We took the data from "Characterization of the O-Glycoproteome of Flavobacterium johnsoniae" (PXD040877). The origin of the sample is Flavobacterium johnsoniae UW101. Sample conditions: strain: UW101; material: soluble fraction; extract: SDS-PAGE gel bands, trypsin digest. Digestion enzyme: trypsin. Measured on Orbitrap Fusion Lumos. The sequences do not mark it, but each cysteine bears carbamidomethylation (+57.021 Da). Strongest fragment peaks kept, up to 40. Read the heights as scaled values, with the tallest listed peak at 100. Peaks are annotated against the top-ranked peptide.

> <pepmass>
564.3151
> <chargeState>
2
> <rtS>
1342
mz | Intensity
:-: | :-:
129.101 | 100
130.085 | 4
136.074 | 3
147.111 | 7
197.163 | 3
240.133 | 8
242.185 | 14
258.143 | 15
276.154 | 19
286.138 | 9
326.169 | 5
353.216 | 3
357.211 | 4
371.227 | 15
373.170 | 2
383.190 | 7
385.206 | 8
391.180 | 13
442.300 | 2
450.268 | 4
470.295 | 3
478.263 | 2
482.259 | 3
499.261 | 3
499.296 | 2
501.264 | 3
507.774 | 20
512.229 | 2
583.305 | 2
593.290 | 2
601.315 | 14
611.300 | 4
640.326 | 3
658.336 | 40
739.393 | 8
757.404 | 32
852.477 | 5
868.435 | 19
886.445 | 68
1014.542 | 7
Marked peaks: y1 +K = 147.111, y2 +E = 276.154, y3 +D = 391.180, y5 +PL = 601.315, b3 +EVG = 286.138, b8 = 852.477, y1-H2O = 129.101, y1-NH3 = 130.085, y3-H2O = 373.170, y5-H2O = 583.305, b9-H2O++ = 482.259, a3 = 258.143
Plausible peptides:
* EVGIKPLDEK (0.95)
PTMs: none
Chemical formula: C50H86N12O17
Error: -6.9 ppm
Matched intensity: 39%
Cleavages seen: 5 of 9
Protein match: Peptidase S41 (Fjoh_3843, A5FD68)
Location: 105-114